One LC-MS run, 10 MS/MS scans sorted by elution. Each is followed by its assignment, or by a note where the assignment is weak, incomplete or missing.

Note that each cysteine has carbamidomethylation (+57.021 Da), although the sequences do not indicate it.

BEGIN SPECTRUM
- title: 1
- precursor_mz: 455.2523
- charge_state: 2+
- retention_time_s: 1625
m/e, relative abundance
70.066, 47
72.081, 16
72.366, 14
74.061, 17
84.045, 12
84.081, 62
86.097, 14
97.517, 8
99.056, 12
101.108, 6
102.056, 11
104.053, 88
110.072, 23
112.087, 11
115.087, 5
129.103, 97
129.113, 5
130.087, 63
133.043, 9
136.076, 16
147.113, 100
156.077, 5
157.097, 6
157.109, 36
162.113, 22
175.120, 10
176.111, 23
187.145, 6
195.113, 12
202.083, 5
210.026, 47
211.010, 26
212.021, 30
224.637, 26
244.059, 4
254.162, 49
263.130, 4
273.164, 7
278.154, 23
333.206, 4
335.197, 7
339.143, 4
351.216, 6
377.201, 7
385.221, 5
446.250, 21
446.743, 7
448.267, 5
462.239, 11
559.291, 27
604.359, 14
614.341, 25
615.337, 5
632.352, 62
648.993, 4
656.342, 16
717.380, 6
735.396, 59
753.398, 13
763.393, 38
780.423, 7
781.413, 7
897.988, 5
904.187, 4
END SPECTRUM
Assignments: 147.113 = y1 +K, 278.154 = y2 +M, 462.239 = y4 +PS, 559.291 = y5 +P, 656.342 = y6 +P, 753.398 = y7 +P, 377.201 = y7(2+), 254.162 = b2 +RP, 351.216 = b3 +P, 448.267 = b4 +P, 224.637 = b4(2+), 273.164 = b5(2+) +P, 632.352 = b6 +S, 763.393 = b7 +M, 129.103 = y1-H2O, 130.087 = y1-NH3, 333.206 = b3-H2O, 614.341 = b6-H2O, 129.113 = a1, 604.359 = a6, 735.396 = a7, 446.250 = p-H2O(2+), 446.743 = p-NH3(2+), 195.113 = PP internal, 70.066 = imm P, 84.081 = imm K-NH3, 101.108 = imm K, 104.053 = imm M, 112.087 = imm R-NH3
Proposed sequence: RPPPPSMK
Assignment confidence: very high
Runners-up: none found
Modifications: none
Theoretical neutral mass: 908.4902 Da
Share of listed intensity explained: 68%
Neutral mass: 908.490 Da
Residues whose order the peaks leave open: none

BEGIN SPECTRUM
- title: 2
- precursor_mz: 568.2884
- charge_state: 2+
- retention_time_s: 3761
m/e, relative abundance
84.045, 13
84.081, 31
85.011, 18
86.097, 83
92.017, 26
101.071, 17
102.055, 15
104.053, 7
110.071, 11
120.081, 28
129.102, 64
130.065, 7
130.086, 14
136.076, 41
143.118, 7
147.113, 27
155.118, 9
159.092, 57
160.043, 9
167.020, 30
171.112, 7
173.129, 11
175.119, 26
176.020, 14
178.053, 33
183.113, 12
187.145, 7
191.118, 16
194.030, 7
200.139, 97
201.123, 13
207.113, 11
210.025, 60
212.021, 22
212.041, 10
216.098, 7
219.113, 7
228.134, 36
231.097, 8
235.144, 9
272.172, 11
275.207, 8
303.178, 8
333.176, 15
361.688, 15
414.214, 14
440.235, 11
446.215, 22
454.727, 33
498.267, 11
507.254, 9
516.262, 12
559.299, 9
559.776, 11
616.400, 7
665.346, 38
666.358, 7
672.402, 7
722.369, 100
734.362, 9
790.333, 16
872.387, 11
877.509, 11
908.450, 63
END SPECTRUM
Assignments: 175.119 = y1 +R, 303.178 = y2 +Q, 440.235 = y3 +H, 665.346 = y5 +PQ, 333.176 = y5(2+), 722.369 = y6 +G, 361.688 = y6(2+), 908.450 = y7 +W, 454.727 = y7(2+), 228.134 = b2 +NL, 414.214 = b3 +W, 446.215 = y7-NH3(2+), 200.139 = a2, 559.776 = p-NH3(2+), 84.045 = imm Q-NH3, 86.097 = imm L/I, 101.071 = imm Q, 110.071 = imm H, 159.092 = imm W
Proposed sequence: NLWGPQHQR
Assignment confidence: high
Runners-up: none found
Modifications: none
Theoretical neutral mass: 1134.5683 Da
Share of listed intensity explained: 48%
Neutral mass: 1134.562 Da
Residues whose order the peaks leave open: N1-L2, P5-Q6

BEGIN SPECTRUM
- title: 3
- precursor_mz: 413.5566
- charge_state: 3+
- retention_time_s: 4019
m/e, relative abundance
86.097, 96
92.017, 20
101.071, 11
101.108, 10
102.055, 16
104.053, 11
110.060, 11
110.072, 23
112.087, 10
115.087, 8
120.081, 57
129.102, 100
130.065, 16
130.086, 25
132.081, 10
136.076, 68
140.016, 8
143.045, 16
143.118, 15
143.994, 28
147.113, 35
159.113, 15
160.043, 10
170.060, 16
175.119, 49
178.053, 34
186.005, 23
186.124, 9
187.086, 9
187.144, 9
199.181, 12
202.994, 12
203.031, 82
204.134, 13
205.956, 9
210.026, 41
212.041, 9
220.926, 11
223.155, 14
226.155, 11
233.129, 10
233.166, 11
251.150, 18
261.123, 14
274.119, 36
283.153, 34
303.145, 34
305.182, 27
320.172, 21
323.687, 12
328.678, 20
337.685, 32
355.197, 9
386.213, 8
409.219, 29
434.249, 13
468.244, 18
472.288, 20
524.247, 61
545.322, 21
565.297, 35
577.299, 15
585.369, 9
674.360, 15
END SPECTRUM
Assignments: 147.113 = y1 +K, 204.134 = y2 +G, 305.182 = y3 +T, 468.244 = y4 +Y, 565.297 = y5 +P, 283.153 = y5(2+), 320.172 = b2 +YR, 545.322 = b4 +PK, 674.360 = b5 +E, 337.685 = b5(2+), 386.213 = b6(2+) +P, 129.102 = y1-H2O, 130.086 = y1-NH3, 186.124 = y2-H2O, 303.145 = b2-NH3, 328.678 = b5-H2O(2+), 355.197 = PKE internal, 101.108 = imm K, 102.055 = imm E, 112.087 = imm R-NH3, 136.076 = imm Y
Proposed sequence: YRPKEPYTGK
Assignment confidence: very high
Runners-up: none found
Modifications: none
Theoretical neutral mass: 1237.6455 Da
Share of listed intensity explained: 37%
Neutral mass: 1237.648 Da
Residues whose order the peaks leave open: Y1-R2, P3-K4

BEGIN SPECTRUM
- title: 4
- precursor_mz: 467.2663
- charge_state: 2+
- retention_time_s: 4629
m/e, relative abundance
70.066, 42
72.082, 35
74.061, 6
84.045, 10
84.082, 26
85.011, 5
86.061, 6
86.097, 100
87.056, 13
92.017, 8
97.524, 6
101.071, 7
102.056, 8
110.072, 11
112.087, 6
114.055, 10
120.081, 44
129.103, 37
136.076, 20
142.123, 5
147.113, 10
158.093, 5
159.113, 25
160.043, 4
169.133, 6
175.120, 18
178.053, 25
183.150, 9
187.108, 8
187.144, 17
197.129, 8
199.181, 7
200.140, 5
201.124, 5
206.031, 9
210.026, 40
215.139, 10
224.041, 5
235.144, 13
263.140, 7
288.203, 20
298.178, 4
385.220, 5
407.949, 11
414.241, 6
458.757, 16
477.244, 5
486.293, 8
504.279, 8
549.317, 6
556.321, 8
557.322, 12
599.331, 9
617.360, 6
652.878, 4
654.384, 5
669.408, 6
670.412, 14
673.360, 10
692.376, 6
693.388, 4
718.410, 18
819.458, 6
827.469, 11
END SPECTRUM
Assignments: 175.120 = y1 +R, 549.317 = y4 +VFQ, 385.220 = b3 +RID, 158.093 = y1-NH3, 458.757 = p-NH3(2+), 72.082 = imm V, 84.045 = imm Q-NH3, 86.097 = imm L/I, 101.071 = imm Q, 112.087 = imm R-NH3, 120.081 = imm F
Proposed sequence: RIDVFQR
Assignment confidence: low
Runners-up: none found
Neutral mass: 932.518 Da

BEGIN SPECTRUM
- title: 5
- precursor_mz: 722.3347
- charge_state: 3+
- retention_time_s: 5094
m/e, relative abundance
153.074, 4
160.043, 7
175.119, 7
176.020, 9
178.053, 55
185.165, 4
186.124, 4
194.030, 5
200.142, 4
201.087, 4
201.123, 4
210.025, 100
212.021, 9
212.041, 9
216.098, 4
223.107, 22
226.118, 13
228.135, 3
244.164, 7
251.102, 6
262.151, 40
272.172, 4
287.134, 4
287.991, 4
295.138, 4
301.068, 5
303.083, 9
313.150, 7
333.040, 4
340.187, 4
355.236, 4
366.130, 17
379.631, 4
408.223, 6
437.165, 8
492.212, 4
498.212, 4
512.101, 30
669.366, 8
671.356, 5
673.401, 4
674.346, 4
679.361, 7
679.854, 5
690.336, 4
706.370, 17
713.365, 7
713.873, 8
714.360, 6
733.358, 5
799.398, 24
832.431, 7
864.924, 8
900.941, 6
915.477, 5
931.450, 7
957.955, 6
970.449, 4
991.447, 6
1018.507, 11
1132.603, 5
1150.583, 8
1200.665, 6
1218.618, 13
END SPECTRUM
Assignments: 175.119 = y1 +R, 262.151 = y2 +S, 706.370 = y13(2+), 799.398 = y15(2+) +GE, 864.924 = y16(2+) +M, 957.955 = y18(2+) +DA, 251.102 = b2 +SY, 366.130 = b3 +D, 437.165 = b4 +A, 223.107 = a2
Proposed sequence: SYDAMGEPTGAIDNRPIDSR
Assignment confidence: high
Runners-up: none found
Modifications: none
Theoretical neutral mass: 2163.9855 Da
Share of listed intensity explained: 24%
Neutral mass: 2163.982 Da
Residues whose order the peaks leave open: S1-Y2, G6-E7, P8-D18

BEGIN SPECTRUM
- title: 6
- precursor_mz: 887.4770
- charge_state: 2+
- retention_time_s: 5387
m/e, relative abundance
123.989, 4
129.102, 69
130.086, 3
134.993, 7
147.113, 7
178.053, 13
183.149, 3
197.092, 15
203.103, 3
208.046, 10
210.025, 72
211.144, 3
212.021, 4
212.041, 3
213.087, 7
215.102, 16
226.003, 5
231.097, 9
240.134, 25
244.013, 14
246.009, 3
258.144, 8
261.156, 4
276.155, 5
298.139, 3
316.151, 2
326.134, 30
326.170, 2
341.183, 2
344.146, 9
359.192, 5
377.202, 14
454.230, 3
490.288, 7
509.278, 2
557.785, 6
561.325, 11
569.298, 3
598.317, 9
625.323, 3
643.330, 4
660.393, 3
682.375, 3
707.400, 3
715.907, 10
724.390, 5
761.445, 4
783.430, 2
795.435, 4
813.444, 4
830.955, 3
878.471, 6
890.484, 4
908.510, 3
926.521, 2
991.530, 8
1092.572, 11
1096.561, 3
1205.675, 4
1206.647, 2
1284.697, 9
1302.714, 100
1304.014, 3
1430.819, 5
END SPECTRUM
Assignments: 147.113 = y1 +K, 276.155 = y2 +E, 377.202 = y3 +T, 490.288 = y4 +L, 561.325 = y5 +A, 660.393 = y6 +V, 761.445 = y7 +T, 890.484 = y8 +E, 991.530 = y9 +T, 1092.572 = y10 +T, 1205.675 = y11 +I, 1302.714 = y12 +P, 1430.819 = y13 +K, 715.907 = y13(2+), 830.955 = y15(2+) +TE, 215.102 = b2 +(ac)-AT, 344.146 = b3 +E, 569.298 = b5 +KP, 682.375 = b6 +I, 783.430 = b7 +T, 557.785 = b10(2+) +TET, 129.102 = y1-H2O, 130.086 = y1-NH3, 258.144 = y2-H2O, 359.192 = y3-H2O, 1284.697 = y12-H2O, 707.400 = y13-NH3(2+), 197.092 = b2-H2O, 326.134 = b3-H2O, 454.230 = b4-H2O, 1096.561 = b10-H2O, 598.317 = b11-H2O(2+), 316.151 = a3, 878.471 = p-H2O(2+), 183.149 = PI-CO internal, 203.103 = TT internal, 211.144 = PI internal, 213.087 = TE-H2O internal, 231.097 = TE internal, 643.330 = PITTET internal
Proposed sequence: (ac)-ATEKPITTETVALTEK
Assignment confidence: very high
Runners-up: none found
Modifications: acetylation on the N-terminus
Theoretical neutral mass: 1772.9408 Da
Share of listed intensity explained: 68%
Neutral mass: 1772.939 Da
Residues whose order the peaks leave open: none

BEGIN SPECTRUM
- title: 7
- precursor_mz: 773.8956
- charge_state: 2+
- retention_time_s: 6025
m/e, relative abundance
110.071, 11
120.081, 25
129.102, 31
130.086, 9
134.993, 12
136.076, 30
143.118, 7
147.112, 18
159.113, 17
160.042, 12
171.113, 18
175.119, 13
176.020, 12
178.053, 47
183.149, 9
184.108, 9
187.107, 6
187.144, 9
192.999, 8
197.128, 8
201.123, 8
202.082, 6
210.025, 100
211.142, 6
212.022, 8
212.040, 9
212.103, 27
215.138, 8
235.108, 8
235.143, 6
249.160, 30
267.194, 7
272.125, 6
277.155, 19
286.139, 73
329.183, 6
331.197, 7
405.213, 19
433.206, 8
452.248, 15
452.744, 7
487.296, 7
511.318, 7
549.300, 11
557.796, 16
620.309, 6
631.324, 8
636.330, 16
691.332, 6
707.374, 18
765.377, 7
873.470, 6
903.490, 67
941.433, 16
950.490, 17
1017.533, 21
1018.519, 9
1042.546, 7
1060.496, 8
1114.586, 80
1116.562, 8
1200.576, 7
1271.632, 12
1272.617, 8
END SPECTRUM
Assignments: 175.119 = y1 +R, 549.300 = y5, 636.330 = y6 +S, 707.374 = y7 +A, 903.490 = y9 +PV, 452.248 = y9(2+), 1017.533 = y10 +N, 1114.586 = y11 +P, 557.796 = y11(2+), 631.324 = y12(2+) +F, 171.113 = b2 +VA, 286.139 = b3 +D, 433.206 = b4 +F, 143.118 = a2, 405.213 = a4, 765.377 = p-NH3(2+), 120.081 = imm F
Proposed sequence: VADFPNPVASSISSR
Assignment confidence: very high
Runners-up: none found
Modifications: none
Theoretical neutral mass: 1545.7787 Da
Share of listed intensity explained: 40%
Neutral mass: 1545.777 Da
Residues whose order the peaks leave open: V1-A2, P7-V8, S11-S14

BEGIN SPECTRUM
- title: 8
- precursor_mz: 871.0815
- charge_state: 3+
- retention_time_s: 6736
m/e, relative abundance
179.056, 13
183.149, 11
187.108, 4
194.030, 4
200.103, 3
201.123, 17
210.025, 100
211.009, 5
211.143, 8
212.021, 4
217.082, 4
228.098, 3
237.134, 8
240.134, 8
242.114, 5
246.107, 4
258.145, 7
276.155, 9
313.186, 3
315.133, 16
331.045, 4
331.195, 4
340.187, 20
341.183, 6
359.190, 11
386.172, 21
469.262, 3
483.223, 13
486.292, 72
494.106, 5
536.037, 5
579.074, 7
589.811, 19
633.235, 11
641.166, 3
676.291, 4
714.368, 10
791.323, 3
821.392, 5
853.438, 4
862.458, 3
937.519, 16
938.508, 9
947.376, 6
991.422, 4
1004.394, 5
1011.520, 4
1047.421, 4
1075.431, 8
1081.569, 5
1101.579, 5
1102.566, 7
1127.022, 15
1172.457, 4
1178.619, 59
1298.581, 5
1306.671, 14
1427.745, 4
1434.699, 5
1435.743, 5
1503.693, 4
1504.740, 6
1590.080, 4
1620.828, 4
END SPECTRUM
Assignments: 937.519 = y8, 469.262 = y8(2+), 1081.569 = y10 +GS, 1178.619 = y11 +P, 589.811 = y11(2+), 1306.671 = y13 +GA, 1620.828 = y15 +WQ, 1127.022 = y21(2+), 201.123 = b2 +LS, 258.145 = b3 +G, 359.190 = b4 +T, 991.422 = b10, 240.134 = b3-H2O, 341.183 = b4-H2O, 331.195 = a4, 228.098 = SGT-H2O internal, 242.114 = PGS internal, 246.107 = SGT internal, 633.235 = PGMTMD internal
Proposed sequence: LSGTPGMTMDWQGAPGSPSSYTVKR
Assignment confidence: high
Runners-up: none found
Modifications: none
Theoretical neutral mass: 2610.2207 Da
Share of listed intensity explained: 32%
Neutral mass: 2610.223 Da
Residues whose order the peaks leave open: L1-S2, P5-D10, W11-Q12, G13-A14, G16-S17, P18-R25

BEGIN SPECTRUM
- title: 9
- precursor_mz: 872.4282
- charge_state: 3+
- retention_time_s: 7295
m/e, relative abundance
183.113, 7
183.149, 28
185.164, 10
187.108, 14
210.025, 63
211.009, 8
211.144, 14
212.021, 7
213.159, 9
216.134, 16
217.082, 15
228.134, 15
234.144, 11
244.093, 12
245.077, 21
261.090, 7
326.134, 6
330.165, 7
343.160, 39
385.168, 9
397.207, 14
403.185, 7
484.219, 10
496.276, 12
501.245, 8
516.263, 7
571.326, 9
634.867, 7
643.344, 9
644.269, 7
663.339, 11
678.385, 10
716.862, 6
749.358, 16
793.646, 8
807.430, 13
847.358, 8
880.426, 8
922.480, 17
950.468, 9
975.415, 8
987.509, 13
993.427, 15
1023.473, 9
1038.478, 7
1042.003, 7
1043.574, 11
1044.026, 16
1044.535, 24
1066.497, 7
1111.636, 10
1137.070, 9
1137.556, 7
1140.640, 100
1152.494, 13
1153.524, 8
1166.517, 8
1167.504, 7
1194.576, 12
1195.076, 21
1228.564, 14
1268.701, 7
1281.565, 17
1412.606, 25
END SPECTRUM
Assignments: 663.339 = y6, 1043.574 = y10, 1140.640 = y11 +P, 634.867 = y12(2+) +K, 678.385 = y13(2+) +S, 807.430 = y15(2+) +EE, 922.480 = y17(2+) +VM, 1044.026 = y19(2+) +NE, 1137.070 = y20(2+) +W, 1194.576 = y21(2+) +D, 228.134 = b2 +LN, 343.160 = b3 +D, 326.134 = b3-NH3, 1044.535 = y19(2+) M+1, 1195.076 = y21(2+) M+1
Proposed sequence: LNDWNEVMEESKPGPLLTTQSAR
Assignment confidence: high
Runners-up: none found
Modifications: none
Theoretical neutral mass: 2614.2697 Da
Share of listed intensity explained: 35%
Neutral mass: 2614.263 Da
Residues whose order the peaks leave open: L1-N2, N5-E6, V7-M8, G14-L17, T18-R23

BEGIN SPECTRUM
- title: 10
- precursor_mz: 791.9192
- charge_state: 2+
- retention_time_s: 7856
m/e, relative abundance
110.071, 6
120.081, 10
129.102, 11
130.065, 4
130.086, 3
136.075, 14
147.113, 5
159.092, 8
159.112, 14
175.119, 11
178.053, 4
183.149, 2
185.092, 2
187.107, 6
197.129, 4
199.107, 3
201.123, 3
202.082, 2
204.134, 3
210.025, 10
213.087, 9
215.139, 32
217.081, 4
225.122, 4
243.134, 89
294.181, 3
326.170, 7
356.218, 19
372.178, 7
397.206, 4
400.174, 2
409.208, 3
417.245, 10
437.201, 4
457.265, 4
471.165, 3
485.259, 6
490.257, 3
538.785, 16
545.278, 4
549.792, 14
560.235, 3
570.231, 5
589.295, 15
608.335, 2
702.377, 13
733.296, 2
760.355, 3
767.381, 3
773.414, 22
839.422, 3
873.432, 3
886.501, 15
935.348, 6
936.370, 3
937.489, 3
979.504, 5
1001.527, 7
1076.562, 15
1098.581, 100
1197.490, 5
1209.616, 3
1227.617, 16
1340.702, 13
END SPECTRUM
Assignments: 175.119 = y1 +R, 417.245 = y3 +LE, 589.295 = y5 +GD, 702.377 = y6 +L, 773.414 = y7 +A, 886.501 = y8 +I, 1001.527 = y9 +D, 1098.581 = y10 +P, 549.792 = y10(2+), 1227.617 = y11 +E, 1340.702 = y12 +I, 243.134 = b2 +LE, 356.218 = b3 +I, 485.259 = b4 +E, 1209.616 = y11-H2O, 225.122 = b2-H2O, 215.139 = a2, 457.265 = a4, 185.092 = PD-CO internal, 213.087 = PD internal, 326.170 = PDI internal, 372.178 = EIE internal, 397.206 = PDIA internal
Proposed sequence: LEIEPDIALGDLER
Assignment confidence: very high
Runners-up: none found
Modifications: none
Theoretical neutral mass: 1581.8250 Da
Share of listed intensity explained: 67%
Neutral mass: 1581.824 Da
Residues whose order the peaks leave open: L1-E2, G10-D11, L12-E13
Probably co-isolated: MDSHVYSDYVVPPSYDSLLGK (3+, m/z 791.37): 147.113 = y1, 204.134 = y2, 471.165 = b4, 570.231 = b5, 733.296 = b6, 979.504 = y9, 1076.562 = y10, 1197.490 = b10

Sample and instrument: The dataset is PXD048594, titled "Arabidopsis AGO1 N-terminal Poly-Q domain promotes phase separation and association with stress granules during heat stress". The biological material was derived from Arabidopsis thaliana. The digest was prepared with trypsin. The instrument in this experiment was Q Exactive Plus.